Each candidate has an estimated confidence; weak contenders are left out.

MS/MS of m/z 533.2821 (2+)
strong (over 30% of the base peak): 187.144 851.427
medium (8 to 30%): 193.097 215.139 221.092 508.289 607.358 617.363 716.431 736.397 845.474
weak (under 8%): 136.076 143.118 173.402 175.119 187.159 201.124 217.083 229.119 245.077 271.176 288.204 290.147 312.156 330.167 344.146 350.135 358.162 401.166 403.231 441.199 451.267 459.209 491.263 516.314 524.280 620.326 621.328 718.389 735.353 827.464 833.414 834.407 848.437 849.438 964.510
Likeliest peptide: TLDEVGYLR [high]
Mods: none; Chemical formula: C47H76N12O16; Error: -0.5 ppm; Matched intensity: 83%; Bonds covered: 8 of 8; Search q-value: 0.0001; Order taken from the database: none
Matched peaks: imm Y (136.076); y1 (175.119); a2 (187.144); internal-GY-28 (193.097); internal-LD-28 (201.124); b2 (215.139); internal-DE-28 (217.083); internal-GY (221.092); internal-LD (229.119); internal-DE (245.077); y2-17 (271.176); y2 (288.204); b3-18 (312.156); b3 (330.167); internal-DEV (344.146); internal-LDE (358.162); internal-DEVG (401.166); b4-18 (441.199); y3 (451.267); b4 (459.209); y4-17 (491.263); y4 (508.289); precursor-18^2 (524.280); y5 (607.358); y6-18 (718.389); y6 (736.397); y7-18 (833.414); y7-17 (834.407); y7 (851.427); y8 (964.510)

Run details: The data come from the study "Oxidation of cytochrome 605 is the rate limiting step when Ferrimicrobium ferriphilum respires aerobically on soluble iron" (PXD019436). The sample was taken from Ferrimicrobium acidiphilum DSM 19497. Sample details: run type: fraction series; strain: DSM 19497; material: cells; fraction: basic reverse phase fraction 06. Proteolysis was carried out with trypsin. Instrument: Orbitrap Fusion (fragmentation by HCD).